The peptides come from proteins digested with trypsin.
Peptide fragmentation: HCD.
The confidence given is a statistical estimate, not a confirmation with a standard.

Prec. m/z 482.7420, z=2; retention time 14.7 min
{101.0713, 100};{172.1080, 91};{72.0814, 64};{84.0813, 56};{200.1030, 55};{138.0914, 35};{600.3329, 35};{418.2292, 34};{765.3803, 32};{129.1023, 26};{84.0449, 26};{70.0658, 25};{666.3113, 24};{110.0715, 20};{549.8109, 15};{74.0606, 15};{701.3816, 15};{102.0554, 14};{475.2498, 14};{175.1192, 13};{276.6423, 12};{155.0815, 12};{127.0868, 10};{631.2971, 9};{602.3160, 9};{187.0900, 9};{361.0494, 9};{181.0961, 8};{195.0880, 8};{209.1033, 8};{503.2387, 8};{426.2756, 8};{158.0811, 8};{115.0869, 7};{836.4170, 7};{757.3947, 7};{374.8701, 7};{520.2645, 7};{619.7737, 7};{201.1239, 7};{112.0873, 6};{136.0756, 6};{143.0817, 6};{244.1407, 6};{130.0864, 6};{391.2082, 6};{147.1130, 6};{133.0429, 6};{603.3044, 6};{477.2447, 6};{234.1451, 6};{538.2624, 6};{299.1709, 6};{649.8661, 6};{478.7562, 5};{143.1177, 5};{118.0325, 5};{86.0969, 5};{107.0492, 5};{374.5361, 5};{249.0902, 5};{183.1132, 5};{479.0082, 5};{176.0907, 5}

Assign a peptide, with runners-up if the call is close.
1. (cam)-AAVTM(ox)PSSK | very likely

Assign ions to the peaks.
70.0658  immonium P
72.0814  immonium V
74.0606  immonium T
84.0813  immonium K-NH3
101.0713  a1
129.1023  y1-H2O
130.0864  y1-NH3
147.1130  y1
172.1080  a2
183.1132  int. VT-H2O
200.1030  b2
201.1239  int. VT
234.1451  y2
249.0902  int. TM(ox)
299.1709  b3
418.2292  y4
602.3160  y6-CH4SO
666.3113  y6
701.3816  y7-CH4SO
765.3803  y7
836.4170  y8

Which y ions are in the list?
y1, y2, y4, y6, y7 and y8.

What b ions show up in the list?
b2 and b3.